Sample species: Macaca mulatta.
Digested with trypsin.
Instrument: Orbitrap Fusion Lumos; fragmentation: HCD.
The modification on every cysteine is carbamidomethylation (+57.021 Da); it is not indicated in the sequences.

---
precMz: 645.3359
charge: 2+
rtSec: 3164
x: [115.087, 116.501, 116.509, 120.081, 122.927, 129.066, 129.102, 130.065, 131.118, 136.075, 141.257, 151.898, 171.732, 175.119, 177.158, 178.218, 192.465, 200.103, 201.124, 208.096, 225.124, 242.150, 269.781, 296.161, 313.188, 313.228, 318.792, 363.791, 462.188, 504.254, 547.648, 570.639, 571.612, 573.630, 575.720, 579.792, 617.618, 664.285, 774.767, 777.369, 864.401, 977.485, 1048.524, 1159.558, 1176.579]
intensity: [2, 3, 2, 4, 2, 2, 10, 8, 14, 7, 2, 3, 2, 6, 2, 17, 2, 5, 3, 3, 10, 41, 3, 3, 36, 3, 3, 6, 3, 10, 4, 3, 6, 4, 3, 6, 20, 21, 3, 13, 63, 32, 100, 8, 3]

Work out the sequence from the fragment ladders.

A neutral mass of 1288.657 Da follows from the precursor at m/z 645.3359 with charge 2+.

Reading the y ions from the C-terminus, with water plus a proton (19.018) as the start:
y1 175.119: +156.101 = R
y 504.254: +329.135 = an unassigned stretch
y 664.285: +160.031 = C(+57.02)
y 777.369: +113.084 = L/I
y 864.401: +87.032 = S
y 977.485: +113.084 = L/I
y 1048.524: +71.039 = A
y 1176.579: +128.055 = Q
Between the last y ion and the whole peptide (MH+): 113.09 = L/I

Here is the b series, read from the N-terminus and starting from a proton (1.007):
b2 242.150: +241.143 = a mass that would fit L/I + Q
b3 313.188: +71.038 = A

Together the steps give LQALSLC<329.135>R, with each open stretch written as its mass. L is written for L/I.

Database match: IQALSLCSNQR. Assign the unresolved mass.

329.135: SNQ, 329.134 by calculation
The peptide's calculated mass is 1288.656 Da.

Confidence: 99%
Fragment ions:
y1+	175.119
internal-QA	200.103
internal-LS	201.124
b2-NH3+	225.124
b2+	242.150
b3-NH3+	296.161
b3+	313.188
y4+	504.254
y10-H2O++	579.792
y5+	664.285
y6+	777.369
y7+	864.401
y8+	977.485
y9+	1048.524
y10-NH3+	1159.558
y10+	1176.579